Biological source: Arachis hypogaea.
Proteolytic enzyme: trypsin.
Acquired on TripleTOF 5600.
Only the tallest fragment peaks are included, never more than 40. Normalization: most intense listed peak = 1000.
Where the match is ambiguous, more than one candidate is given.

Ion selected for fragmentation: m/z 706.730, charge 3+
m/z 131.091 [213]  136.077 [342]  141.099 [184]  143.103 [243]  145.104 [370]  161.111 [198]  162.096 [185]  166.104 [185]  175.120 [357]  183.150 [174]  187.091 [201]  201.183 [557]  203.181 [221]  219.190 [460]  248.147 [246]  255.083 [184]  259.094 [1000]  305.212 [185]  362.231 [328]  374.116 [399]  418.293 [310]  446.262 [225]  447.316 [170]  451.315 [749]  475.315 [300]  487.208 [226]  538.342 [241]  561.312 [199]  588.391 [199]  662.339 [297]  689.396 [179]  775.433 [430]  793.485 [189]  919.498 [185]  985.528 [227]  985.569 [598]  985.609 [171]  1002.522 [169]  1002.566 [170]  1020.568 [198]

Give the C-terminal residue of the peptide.
R, that is, arginine.

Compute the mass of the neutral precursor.
Subtract 1.00728 from the m/z and multiply the result by 3: 2117.168 Da.

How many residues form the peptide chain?
17 residues.

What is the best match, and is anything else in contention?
{"(+304.21)-GLLTDN(+0.98)TLPLLTDSALR": 0.95}

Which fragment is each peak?
985.569 is y9 | 775.433 is y7 | 175.120 is y1 | 362.231 is b1 | 475.315 is b2 | 662.339 is y6 | 446.262 is y4 | 588.391 is b3 | 1020.568 is b7 | 919.498 is b6 | 305.212 is tag ion | 447.316 is a2 | 1002.522 is b7-H2O

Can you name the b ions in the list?
b1, b2, b3, b6 and b7.

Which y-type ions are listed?
y1, y4, y6, y7 and y9.